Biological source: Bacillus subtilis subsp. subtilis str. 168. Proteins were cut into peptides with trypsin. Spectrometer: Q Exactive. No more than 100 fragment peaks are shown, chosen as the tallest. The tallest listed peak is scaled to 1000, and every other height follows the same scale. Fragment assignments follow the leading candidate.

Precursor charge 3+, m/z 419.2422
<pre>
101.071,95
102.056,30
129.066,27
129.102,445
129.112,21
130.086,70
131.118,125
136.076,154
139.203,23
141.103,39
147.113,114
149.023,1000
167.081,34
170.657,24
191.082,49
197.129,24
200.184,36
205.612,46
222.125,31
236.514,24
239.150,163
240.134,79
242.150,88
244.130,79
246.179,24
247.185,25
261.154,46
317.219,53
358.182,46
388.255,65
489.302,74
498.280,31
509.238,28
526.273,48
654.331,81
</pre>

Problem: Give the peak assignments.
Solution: 129.102: y1-H2O; 147.113: y1; 101.071: Imm-Q; 654.331: b6; 489.302: y5; 130.086: y1-NH3; 388.255: y4; 317.219: y3; 526.273: b5; 358.182: b3; 498.280: a5; 246.179: y2; 129.112: Imm-R

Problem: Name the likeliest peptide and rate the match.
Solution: SNRPAQLTAAVK
Match confidence: secure

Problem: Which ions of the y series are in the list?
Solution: y1, y2, y3, y4 and y5.

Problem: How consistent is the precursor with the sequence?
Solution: Against the calculated m/z of 419.2421, the error is +0.3 ppm.

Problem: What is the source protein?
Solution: Uncharacterized protein YwpF (ywpF, P94588), residues 75 to 86.